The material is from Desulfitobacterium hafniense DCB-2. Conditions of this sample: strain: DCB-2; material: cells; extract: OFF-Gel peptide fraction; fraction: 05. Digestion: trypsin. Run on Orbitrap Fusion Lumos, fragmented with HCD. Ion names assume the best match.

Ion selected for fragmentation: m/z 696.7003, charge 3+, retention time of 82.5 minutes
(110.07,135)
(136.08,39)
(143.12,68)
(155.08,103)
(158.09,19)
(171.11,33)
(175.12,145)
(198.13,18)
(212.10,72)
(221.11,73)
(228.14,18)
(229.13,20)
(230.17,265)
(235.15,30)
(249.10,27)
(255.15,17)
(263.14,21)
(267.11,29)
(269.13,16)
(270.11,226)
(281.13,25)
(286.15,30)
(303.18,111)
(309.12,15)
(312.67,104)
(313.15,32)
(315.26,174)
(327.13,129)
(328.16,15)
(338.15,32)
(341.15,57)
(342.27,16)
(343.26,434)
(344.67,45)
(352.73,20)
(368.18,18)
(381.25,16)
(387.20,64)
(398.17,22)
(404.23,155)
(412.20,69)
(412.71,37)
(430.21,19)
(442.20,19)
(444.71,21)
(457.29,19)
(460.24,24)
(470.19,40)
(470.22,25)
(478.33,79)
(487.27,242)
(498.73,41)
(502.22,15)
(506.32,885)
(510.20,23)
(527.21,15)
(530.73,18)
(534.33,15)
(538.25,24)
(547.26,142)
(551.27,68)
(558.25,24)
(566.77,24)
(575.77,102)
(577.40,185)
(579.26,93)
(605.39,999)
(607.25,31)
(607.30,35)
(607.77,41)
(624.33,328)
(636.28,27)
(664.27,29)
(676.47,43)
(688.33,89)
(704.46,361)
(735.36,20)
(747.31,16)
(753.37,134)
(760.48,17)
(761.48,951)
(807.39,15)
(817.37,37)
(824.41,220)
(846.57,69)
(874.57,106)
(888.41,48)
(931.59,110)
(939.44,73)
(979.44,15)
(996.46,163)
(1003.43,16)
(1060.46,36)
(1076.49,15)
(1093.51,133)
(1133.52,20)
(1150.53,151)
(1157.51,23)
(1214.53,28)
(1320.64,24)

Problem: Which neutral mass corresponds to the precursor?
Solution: 2087.079 Da, which is the difference m/z − 1.00728 multiplied by 3.

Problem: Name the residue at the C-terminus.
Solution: Arginine, written R.

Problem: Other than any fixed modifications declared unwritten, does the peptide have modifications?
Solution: Yes, the peptide carries a TMT 6/10/11-plex tag on the N-terminus and oxidation on M14.

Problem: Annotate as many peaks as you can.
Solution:
b3: 605.39
b5: 761.48
b2: 506.32
b1: 343.26
b4: 704.46
y5-64: 624.33
intact tag: 230.17
y4-64: 487.27
internal PGD: 270.11
y7-64: 824.41
a3: 577.40
a1: 315.26
y9-64: 996.46
y3: 404.23
y11-64: 1150.53
y1: 175.12
y10-64(2+): 547.26
immonium H: 110.07
y6-64: 753.37
y10-64: 1093.51
internal GPGD: 327.13
y2: 303.18
b7: 931.59
b6: 874.57
y5-64(2+): 312.67
internal GP: 155.08
y11-64(2+): 575.77
y10(2+): 579.26
y5: 688.33
a2: 478.33
y8-64: 939.44
internal GPG: 212.10
a6: 846.57
y4: 551.27
internal GI-28: 143.12
y3-17: 387.20
internal PGDA: 341.15
y7: 888.41
y5(2+): 344.67
a4: 676.47
y9-64(2+): 498.73
y11(2+): 607.77
internal PGDAE: 470.19
immonium Y: 136.08
y7-64(2+): 412.71
y6: 817.37
y9: 1060.46
internal GI: 171.11
internal AEH: 338.15
internal PGDAEH: 607.25
y2-17: 286.15
internal YV-28: 235.15
internal EH: 267.11
y11: 1214.53
internal EH-18: 249.10
y8-64(2+): 470.22
y13-64: 1320.64
y10: 1157.51
internal YV: 263.14
y7(2+): 444.71
y1-17: 158.09
internal GIG: 228.14
y9(2+): 530.73
y8: 1003.43
y8(2+): 502.22

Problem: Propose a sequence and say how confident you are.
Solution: (+229.16)-IYVVGIGPGDAEHM(+15.99)TQR 0.99

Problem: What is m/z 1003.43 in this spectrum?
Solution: At m/z 1003.43 the ion is y8, which denotes the last 8 residues (DAEHMTQR), charge 1+.

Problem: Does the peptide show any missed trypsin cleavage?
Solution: Count: 0.

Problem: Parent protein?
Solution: Precorrin-3B C17-methyltransferase (Dhaf_1300, B8G238), residues 13 to 29.